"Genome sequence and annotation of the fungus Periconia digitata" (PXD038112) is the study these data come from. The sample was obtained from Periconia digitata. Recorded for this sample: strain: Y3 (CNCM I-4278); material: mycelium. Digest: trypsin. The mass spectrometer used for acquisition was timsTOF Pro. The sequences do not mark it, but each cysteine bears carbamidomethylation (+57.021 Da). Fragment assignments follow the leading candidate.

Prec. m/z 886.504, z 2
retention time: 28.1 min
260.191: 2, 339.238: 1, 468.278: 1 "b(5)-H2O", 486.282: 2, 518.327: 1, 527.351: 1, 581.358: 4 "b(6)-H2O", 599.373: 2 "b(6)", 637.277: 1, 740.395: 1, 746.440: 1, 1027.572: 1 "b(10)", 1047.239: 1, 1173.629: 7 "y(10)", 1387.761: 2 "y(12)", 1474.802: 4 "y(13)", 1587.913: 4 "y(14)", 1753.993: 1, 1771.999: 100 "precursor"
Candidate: ALLSTLPTTEKEEVLK
Reliability: fairly confident, 90%
Runners-up: none in contention
Elemental formula: C79H138N18O27
Monoisotopic mass: 1770.9979 Da
Intensity explained: 91%
Backbone bonds with an ion: 5 of 15
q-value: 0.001
From protein: Acetyl-CoA carboxylase (PDIGIT_LOCUS14236, A0A9W4UQD9)
Residues: 2260-2275
Precursor neutral mass: 1770.993 Da